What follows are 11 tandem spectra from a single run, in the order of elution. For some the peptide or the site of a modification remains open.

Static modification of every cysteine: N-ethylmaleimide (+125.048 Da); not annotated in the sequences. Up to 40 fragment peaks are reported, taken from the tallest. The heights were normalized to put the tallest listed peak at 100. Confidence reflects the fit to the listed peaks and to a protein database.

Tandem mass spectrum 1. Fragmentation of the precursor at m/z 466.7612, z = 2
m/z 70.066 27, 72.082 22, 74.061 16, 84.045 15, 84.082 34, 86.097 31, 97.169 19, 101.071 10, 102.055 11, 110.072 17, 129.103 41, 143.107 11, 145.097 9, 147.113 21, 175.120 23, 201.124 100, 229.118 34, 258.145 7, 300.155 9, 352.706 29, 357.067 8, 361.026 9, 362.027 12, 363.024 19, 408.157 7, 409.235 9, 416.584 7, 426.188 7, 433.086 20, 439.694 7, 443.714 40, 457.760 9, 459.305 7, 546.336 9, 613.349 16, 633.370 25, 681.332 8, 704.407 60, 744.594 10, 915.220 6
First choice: DIASSGVKR
Estimated confidence: fairly confident
Elemental formula: C38H69N13O14; Calculated mass: 931.5087 Da; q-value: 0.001
What each peak is: a2 (201.124), y7 (704.407), b2 (229.118), immonium K-NH3 (84.082), immonium L/I (86.097), y7++ (352.706), y6 (633.370), y1 (175.120), immonium V (72.082), y5 (546.336), precursor-H2O++ (457.760), b3 (300.155), y4 (459.305)

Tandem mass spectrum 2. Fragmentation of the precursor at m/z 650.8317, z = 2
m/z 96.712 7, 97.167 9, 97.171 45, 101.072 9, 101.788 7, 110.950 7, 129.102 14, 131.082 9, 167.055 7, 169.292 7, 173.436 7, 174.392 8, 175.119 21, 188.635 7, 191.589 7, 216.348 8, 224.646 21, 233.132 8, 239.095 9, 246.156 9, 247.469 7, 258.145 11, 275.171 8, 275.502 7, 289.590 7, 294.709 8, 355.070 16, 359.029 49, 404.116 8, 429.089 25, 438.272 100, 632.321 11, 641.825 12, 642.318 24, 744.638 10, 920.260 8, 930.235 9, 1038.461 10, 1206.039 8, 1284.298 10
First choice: no peptide assigned

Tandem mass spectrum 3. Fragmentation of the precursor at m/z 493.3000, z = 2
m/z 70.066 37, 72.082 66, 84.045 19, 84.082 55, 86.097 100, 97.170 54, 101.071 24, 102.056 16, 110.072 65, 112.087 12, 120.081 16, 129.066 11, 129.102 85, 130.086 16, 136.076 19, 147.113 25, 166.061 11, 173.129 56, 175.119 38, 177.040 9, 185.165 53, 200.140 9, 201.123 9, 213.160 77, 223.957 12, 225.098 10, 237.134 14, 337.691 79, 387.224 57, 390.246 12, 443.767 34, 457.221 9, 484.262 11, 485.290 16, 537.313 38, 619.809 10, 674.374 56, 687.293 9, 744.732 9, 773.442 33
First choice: VLVHFSKR
Estimated confidence: confident
Elemental formula: C46H76N14O10; Calculated mass: 984.5869 Da; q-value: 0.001
What each peak is: immonium L/I (86.097), y5++ (337.691), b2 (213.160), immonium V (72.082), immonium H (110.072), y6++ (387.224), y5 (674.374), immonium K-NH3 (84.082), a2 (185.165), y1 (175.119), y4 (537.313), y7++ (443.767), y6 (773.442), immonium F (120.081), VH internal (237.134), immonium R-NH3 (112.087), y3 (390.246)

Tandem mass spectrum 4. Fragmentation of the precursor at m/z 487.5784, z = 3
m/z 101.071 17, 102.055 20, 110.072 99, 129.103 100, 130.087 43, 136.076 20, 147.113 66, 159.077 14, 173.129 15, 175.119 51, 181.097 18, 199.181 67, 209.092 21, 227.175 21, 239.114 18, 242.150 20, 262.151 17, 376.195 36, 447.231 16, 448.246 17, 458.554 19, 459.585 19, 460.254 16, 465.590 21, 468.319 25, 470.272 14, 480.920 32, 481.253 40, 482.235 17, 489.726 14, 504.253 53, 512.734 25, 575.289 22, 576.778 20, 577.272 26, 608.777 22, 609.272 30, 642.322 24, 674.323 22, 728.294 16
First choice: LLQQHLSEM[Oxidation]AM[Oxidation]K
Estimated confidence: leaning
What each peak is: y1-H2O (129.103), immonium H (110.072), a2 (199.181), y1 (147.113), y1-NH3 (130.087), y10-NH3++ (609.272), y11-CH4SO++ (642.322), b10-H2O++ (575.289), y11++ (674.323), y10-H2O++ (608.777), b2 (227.175), immonium E (102.055), immonium Q (101.071), y6 (728.294), y8++ (489.726)

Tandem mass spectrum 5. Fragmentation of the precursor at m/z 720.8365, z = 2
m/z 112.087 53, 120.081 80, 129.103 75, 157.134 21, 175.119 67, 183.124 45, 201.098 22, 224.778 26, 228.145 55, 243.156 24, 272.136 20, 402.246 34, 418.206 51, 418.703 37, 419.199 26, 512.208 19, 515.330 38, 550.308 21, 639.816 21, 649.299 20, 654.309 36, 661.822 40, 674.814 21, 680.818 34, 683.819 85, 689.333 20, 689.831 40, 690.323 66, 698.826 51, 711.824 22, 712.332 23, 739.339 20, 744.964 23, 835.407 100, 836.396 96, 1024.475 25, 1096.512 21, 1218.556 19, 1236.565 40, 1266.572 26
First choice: no reliable match

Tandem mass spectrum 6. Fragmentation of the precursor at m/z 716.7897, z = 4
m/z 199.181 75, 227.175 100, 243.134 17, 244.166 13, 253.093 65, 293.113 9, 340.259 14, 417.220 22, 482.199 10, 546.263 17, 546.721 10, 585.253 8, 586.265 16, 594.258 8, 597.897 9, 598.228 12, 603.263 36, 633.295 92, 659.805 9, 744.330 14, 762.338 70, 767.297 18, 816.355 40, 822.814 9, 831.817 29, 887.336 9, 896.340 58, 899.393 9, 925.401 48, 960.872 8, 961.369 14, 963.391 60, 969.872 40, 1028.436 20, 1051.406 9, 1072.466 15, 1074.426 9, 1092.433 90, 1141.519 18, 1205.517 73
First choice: no confident match
Several fragments fit a peptide of similar m/z: LLIEM[Oxidation]TENCPK [z=2] - b2 (227.175), y2 (244.166), b3 (340.259), y4 (586.265), y6 (816.355), y7 (963.391), y8 (1092.433), y9 (1205.517)

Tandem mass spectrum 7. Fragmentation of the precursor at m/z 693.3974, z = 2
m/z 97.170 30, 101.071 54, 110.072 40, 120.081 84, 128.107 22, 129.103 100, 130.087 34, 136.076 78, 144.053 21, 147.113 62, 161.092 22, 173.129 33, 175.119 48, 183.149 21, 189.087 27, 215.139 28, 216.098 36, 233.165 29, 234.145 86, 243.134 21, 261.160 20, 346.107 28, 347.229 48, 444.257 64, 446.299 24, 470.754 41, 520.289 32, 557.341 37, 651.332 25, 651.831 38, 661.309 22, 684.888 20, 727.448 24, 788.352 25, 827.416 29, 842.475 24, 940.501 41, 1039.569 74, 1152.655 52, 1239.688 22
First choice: QQRLREEVLSK
Estimated confidence: leaning
What each peak is: y1-H2O (129.103), y2 (234.145), b8 (1039.569), y1 (147.113), a1 (101.071), b9 (1152.655), y3 (347.229), b7++ (470.754), b7 (940.501), y1-NH3 (130.087), b8++ (520.289), y7-H2O (842.475), y4 (446.299), b10 (1239.688), precursor-NH3++ (684.888)

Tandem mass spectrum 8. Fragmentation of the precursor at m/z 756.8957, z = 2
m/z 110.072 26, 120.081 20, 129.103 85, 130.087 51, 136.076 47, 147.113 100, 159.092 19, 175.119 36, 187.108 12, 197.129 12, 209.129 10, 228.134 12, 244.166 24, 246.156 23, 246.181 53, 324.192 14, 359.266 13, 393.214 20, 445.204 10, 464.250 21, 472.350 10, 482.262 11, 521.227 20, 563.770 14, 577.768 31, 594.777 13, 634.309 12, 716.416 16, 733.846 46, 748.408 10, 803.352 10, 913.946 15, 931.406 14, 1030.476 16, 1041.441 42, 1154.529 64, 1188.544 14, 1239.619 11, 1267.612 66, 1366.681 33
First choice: WNRYEYELLVK
Estimated confidence: leaning
What each peak is: y1 (147.113), y1-H2O (129.103), b9 (1267.612), b8 (1154.529), y2 (246.181), y1-NH3 (130.087), immonium Y (136.076), b7 (1041.441), b10 (1366.681), b8++ (577.768), b7++ (521.227), immonium W (159.092), y3 (359.266), b9++ (634.309), a9 (1239.619), y4 (472.350)

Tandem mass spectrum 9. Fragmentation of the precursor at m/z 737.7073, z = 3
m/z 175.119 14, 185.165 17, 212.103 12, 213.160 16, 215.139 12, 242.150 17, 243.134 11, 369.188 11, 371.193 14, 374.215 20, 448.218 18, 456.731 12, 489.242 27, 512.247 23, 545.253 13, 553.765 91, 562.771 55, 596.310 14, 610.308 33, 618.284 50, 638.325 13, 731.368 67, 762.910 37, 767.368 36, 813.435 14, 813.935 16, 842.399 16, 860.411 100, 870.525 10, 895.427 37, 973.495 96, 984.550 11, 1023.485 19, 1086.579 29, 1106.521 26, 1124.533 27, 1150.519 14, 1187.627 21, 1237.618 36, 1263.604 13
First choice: not identified

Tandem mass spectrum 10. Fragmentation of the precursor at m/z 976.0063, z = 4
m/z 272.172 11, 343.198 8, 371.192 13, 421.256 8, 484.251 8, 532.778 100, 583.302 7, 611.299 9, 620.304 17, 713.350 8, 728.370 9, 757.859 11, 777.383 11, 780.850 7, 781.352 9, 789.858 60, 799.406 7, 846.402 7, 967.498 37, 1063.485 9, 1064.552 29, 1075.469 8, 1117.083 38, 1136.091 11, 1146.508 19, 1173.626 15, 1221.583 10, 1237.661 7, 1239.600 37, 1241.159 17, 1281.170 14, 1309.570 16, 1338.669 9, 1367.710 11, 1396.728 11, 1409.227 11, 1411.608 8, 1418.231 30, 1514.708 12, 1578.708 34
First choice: no confident match

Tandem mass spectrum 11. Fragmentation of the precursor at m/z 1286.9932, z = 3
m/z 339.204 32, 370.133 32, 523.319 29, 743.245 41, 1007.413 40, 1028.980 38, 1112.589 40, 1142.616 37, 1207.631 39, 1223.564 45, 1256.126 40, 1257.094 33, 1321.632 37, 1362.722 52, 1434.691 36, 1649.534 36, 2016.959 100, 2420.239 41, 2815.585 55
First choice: no peptide assigned

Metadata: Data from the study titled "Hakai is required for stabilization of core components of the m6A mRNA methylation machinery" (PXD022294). Species sampled: Drosophila melanogaster. The sample: strain: S2R+; material: cells; genotype: control knockdown (lacZ dsRNA). Cleaved with trypsin. Acquired on Q Exactive Plus with HCD.